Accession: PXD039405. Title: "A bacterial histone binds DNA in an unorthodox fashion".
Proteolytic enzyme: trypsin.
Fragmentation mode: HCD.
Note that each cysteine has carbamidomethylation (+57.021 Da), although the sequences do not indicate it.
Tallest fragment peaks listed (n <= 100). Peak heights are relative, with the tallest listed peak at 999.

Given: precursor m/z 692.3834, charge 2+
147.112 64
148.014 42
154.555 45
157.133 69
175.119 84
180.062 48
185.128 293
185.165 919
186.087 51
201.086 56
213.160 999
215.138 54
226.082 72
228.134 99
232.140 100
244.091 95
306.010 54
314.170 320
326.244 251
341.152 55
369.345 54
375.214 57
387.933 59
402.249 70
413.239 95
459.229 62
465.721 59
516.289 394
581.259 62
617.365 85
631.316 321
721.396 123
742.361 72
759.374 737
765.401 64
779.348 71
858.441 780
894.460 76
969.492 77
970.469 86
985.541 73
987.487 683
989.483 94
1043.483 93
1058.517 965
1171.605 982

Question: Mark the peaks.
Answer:
175.119: y1
232.140: y2
402.249: y4
516.289: y5
631.316: y6
759.374: y7
858.441: y8
987.487: y9
1058.517: y10
1171.605: y11
213.160: b2
326.244: b3
185.165: a2
157.133: int. LA-CO
185.128: int. LA
201.086: int. AE
228.134: int. VQ
244.091: int. QD
314.170: int. LAE
413.239: int. VLAE

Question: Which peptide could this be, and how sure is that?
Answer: IVLAEVQDNGIGR
Confidence in the match: very high, 99%